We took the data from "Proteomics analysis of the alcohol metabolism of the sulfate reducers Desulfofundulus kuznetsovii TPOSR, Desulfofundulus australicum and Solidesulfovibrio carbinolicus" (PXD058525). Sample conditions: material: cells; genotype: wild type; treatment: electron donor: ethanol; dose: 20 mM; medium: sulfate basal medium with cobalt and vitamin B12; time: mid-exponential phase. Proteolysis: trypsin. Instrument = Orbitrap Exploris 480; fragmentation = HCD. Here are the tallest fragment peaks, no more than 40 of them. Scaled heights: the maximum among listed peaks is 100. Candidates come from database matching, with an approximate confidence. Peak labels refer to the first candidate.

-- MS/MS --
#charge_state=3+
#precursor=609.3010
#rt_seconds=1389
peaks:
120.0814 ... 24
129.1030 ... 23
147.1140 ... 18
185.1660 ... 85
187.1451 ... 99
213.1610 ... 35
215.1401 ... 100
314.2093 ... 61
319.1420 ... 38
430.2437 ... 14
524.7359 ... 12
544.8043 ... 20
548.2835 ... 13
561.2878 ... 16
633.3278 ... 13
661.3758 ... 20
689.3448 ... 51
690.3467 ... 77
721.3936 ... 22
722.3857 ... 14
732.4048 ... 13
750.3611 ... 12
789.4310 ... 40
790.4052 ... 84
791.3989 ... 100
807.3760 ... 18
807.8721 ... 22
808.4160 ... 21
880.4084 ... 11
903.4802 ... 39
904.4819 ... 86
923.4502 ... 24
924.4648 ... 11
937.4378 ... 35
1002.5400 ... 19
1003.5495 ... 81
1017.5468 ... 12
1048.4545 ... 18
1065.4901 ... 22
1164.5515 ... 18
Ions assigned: y1 +K (147.1140); y8 (880.4084); y9 +G (937.4378); y10 +Q (1065.4901); y11 +V (1164.5515); y14^2 +GFM (750.3611); y15^2 +N (807.3760); b2 +VI (213.1610); y1-H2O (129.1030); y10-NH3 (1048.4545); y10-NH3^2 (524.7359); a2 (185.1660); NGF internal (319.1420); immonium F (120.0814); y15^2 M+1 (807.8721)
Likeliest peptide: VINGFMVQGGGMDKNMK (fairly high)
Mods: none
Chemical formula: C77H128N22O23S3
Matched intensity: 27%
Bond coverage: 7 of 16
Residues whose order the peaks leave open: V1-I2, G4-M6, G10-M16
Probably co-isolated: IRDYLAGLDSPEKGYK (3+, m/z 608.99): b4 (548.2835); b5 (661.3758); y6 (721.3936); b6 (732.4048); b7 (789.4310); y8 (923.4502); b9 (1017.5468)